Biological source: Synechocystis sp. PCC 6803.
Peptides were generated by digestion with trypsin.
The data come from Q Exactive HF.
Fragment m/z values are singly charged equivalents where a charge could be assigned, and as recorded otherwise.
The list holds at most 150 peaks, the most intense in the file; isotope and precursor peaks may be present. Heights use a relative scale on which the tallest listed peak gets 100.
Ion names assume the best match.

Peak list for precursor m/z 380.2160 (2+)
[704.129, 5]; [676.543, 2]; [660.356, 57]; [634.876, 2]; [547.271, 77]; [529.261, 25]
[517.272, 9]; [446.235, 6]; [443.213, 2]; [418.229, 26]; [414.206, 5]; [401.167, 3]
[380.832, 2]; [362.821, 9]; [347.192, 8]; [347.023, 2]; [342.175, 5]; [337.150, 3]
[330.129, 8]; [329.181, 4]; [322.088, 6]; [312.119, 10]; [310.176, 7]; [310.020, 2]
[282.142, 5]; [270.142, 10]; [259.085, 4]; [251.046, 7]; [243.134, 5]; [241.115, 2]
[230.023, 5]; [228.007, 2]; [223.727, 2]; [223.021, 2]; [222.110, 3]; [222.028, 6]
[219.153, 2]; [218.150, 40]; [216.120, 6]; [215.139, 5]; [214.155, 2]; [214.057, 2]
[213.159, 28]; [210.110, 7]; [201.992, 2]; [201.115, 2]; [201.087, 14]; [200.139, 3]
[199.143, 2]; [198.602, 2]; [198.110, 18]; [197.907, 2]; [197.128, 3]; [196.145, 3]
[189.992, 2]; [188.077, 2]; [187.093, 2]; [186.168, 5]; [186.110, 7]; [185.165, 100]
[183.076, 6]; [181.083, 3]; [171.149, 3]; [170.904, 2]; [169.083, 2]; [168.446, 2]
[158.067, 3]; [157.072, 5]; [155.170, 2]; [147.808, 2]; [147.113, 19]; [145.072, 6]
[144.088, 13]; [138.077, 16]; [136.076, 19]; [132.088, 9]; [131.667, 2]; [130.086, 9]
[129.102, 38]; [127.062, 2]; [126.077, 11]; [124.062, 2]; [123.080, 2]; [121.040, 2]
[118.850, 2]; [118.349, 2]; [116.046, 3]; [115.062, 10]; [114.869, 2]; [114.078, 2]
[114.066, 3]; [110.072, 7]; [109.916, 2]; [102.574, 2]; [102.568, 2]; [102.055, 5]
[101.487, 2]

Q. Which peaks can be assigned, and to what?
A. 147.11 y1+ +K | 218.15 y2+ +A | 347.19 y3+ +E | 418.23 y4+ +A | 547.27 y5+ +E | 660.36 y6+ +L | 213.16 b2+ +VL | 129.10 y1-H2O+ | 130.09 y1-NH3+ | 200.14 y2-H2O+ | 329.18 y3-H2O+ | 529.26 y5-H2O+ | 185.17 a2+ | 183.08 internal-EA-H2O | 201.09 internal-EA | 215.14 internal-LE-CO | 243.13 internal-LE | 312.12 internal-EAE-H2O | 330.13 internal-EAE | 401.17 internal-EAEA | 443.21 internal-LEAE | 102.06 E immonium | 186.17 a2+ isotope | 219.15 y2+ isotope

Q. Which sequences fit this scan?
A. VLEAEAK
Estimated confidence: 0.99
Not ruled out: none found

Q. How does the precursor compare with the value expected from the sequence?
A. The computed m/z is 380.2160; the error is therefore 0.0 ppm.